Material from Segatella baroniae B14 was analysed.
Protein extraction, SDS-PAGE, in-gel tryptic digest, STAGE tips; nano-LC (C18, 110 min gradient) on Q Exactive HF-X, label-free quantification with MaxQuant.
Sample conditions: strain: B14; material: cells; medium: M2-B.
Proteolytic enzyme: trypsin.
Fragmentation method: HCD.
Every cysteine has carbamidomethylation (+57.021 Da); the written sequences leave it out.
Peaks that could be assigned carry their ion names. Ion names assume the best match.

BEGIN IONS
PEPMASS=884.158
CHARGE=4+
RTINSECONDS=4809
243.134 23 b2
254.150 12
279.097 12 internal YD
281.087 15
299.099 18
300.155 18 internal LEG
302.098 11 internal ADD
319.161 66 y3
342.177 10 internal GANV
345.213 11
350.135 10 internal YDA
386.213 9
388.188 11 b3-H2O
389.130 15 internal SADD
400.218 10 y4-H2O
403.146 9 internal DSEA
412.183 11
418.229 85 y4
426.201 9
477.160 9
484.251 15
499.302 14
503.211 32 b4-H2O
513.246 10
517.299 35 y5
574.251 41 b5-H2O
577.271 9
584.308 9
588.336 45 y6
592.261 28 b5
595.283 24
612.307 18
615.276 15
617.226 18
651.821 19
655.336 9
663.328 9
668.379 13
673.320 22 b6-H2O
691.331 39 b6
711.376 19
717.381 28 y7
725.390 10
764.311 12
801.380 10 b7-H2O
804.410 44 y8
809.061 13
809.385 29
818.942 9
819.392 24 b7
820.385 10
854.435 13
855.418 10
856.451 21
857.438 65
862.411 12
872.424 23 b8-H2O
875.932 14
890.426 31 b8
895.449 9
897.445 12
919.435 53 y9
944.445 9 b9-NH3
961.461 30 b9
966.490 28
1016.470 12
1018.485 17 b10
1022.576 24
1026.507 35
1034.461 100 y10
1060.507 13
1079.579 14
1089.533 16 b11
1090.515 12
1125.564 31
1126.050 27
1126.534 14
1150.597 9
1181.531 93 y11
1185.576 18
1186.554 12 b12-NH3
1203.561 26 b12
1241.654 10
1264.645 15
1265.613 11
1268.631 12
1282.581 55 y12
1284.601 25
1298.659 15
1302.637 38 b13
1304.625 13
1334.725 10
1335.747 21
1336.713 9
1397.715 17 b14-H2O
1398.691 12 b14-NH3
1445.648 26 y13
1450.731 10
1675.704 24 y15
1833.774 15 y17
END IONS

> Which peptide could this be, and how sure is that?
ELYDAVQAAGANVLEGVSADDYTFDDSEAVVDGK
Est. probability: 99%
Other candidates: -